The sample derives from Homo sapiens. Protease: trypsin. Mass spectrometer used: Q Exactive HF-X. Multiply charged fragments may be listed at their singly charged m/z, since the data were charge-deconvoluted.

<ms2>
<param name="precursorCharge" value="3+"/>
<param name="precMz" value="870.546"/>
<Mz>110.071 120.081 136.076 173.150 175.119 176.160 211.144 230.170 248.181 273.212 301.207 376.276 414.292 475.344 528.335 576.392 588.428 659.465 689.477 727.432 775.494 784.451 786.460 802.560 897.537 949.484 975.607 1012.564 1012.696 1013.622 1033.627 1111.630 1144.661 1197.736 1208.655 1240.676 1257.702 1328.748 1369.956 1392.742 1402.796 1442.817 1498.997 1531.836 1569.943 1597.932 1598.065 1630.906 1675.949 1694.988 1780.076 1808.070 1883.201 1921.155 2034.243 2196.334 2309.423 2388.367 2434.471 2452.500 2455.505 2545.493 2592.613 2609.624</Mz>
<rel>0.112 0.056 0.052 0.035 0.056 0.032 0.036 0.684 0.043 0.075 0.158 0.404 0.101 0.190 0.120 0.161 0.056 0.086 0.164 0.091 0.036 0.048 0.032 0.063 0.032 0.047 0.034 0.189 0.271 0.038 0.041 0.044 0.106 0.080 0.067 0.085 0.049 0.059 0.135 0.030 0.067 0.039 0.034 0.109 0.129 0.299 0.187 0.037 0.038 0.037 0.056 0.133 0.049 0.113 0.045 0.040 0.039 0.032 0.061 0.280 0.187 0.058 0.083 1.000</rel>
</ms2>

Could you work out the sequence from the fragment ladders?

The neutral mass is 2608.616 Da for the 3+ precursor at m/z 870.546.

y ladder (C-terminus first), start = water + proton (19.018):
y1 376.276: +357.258 = K(+229.16)
y2 475.344: +99.068 = V
y3 576.392: +101.048 = T
y4 689.477: +113.085 = L/I
y5 802.560: +113.083 = L/I
y7 1012.696: +210.136 = perhaps L/I + P (order unknown)
y8 1369.956: +357.260 = K(+229.16)
y9 1498.997: +129.041 = E
y10 1598.065: +99.068 = V
y(n) 1883.201: +285.136 = perhaps E + R, or V + W (order unknown)
y(n) 2196.334: +313.133 = a gap of unknown composition
y(n) 2309.423: +113.089 = L/I
End of the y ladder to MH+: 300.20 = A with the terminal +229.16

b series read N-terminus first; origin at a proton (1.007):
b1 301.207: +300.200 = A with the terminal +229.16
b2 414.292: +113.085 = L/I
b3 528.335: +114.043 = N
b5 727.432: +199.097 = perhaps A + Q (order unknown)
b6 784.451: +57.019 = G
b7 897.537: +113.086 = L/I
b8 1012.564: +115.027 = D
b9 1111.630: +99.066 = V
b10 1240.676: +129.046 = E
b11 1597.932: +357.256 = K(+229.16)
b12 1694.988: +97.056 = P
b13 1808.070: +113.082 = L/I
b14 1921.155: +113.085 = L/I
b15 2034.243: +113.088 = L/I
Subtracting water and the last b ion from MH+: 557.37 = a gap of unknown composition

The steps fix [TMT6plex]-ALN[199.097 Da]GLDVEK[TMT6plex]PLLLTVK[TMT6plex], where a mass stands for residues that they leave open. Mass does not tell L from I, so L stands for either.

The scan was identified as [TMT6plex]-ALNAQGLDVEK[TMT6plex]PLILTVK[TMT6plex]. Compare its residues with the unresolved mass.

- AQ: calculated 199.096, observed 199.097
Whole peptide: calculated 2608.614 Da, measured 2608.616.

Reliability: 99%
Ion assignments: y1 = 376.276, y2 = 475.344, y3 = 576.392, y4 = 689.477, y5 = 802.560, y7 = 1012.696, y8 = 1369.956, y9 = 1498.997, y10 = 1598.065, y13 = 1883.201, y16 = 2196.334, y17 = 2309.423, b1 = 301.207, b2 = 414.292, b3 = 528.335, b5 = 727.432, b6 = 784.451, b7 = 897.537, b8 = 1012.564, b9 = 1111.630, b10 = 1240.676, b11 = 1597.932, b12 = 1694.988, b13 = 1808.070, b14 = 1921.155, b15 = 2034.243, a1 = 273.212, a11 = 1569.943, a13 = 1780.076, parent = 2609.624, internal-PL = 211.144, intact tag = 230.170